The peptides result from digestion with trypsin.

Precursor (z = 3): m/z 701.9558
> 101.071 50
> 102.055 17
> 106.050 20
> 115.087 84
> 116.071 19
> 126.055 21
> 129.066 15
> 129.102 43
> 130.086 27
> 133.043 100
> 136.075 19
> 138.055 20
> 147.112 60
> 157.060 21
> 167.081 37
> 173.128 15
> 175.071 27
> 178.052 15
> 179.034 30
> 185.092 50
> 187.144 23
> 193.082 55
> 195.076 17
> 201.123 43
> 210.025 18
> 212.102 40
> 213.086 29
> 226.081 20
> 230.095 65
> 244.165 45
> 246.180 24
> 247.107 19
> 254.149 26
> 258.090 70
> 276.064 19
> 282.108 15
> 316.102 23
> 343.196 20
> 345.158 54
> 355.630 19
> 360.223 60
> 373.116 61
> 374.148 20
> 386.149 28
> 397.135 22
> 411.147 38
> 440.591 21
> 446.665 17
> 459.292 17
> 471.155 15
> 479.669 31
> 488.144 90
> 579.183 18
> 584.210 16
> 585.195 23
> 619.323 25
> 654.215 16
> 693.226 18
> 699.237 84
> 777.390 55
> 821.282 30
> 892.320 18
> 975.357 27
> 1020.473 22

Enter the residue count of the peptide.
Residues: 18.

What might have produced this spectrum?
DPC[Carbamidomethyl]DPNPC[Carbamidomethyl]QNEGTC[Carbamidomethyl]VNVK - 0.99

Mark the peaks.
133.043: immonium C(cam), 488.144: b4, 699.237: b6, 373.116: b3, 147.112: y1, 360.223: y3, 777.390: y7, 185.092: a2, 101.071: immonium Q, 129.102: y1-H2O, 213.086: b2, 386.149: internal PC[Carbamidomethyl]Q, 130.086: y1-NH3, 619.323: y5, 246.180: y2, 585.195: b5, 1020.473: y9, 374.148: internal C[Carbamidomethyl]VN, 343.196: y3-NH3, 102.055: immonium E, 459.292: y4, 195.076: b2-H2O, 584.210: internal PC[Carbamidomethyl]DPN

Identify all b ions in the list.
b2, b3, b4, b5 and b6.